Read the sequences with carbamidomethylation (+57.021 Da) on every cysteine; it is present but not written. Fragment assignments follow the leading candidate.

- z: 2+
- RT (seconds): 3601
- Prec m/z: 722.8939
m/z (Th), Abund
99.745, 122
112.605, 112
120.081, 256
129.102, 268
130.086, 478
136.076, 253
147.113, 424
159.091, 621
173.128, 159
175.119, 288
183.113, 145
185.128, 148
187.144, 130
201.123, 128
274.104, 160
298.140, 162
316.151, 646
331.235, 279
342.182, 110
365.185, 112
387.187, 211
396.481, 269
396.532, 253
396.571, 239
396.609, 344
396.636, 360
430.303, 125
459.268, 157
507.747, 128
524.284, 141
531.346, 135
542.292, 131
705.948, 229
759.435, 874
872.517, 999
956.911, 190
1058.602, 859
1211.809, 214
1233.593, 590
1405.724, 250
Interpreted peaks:
147.113 → y(1)
331.235 → y(3)
430.303 → y(4)
531.346 → y(5)
759.435 → y(7)
872.517 → y(8)
1058.602 → y(9)
201.123 → b(2)
316.151 → b(3)
387.187 → b(4)
129.102 → y(1)-H2O
130.086 → y(1)-NH3
183.113 → b(2)-H2O
298.140 → b(3)-H2O
173.128 → a(2)
185.128 → AL internal
274.104 → SDA internal
159.091 → W immonium
Best candidate: LSDAWLNNTVALK 0.99
Chemical formula: C65H105N17O20
Calculated monoisotopic mass: 1443.7722 Da
Intensity explained: 58%
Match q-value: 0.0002
Observed mass: 1443.773 Da
Residues the ladder does not order: L1-S2, A11-L12

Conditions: The sample was prepared from Schistosoma mansoni. Sample conditions: material: esophageal fragment of adult worm; time: adult, 45 days after mouse infection. The protein sample was treated with trypsin for digestion. The instrument was Q Exactive HF.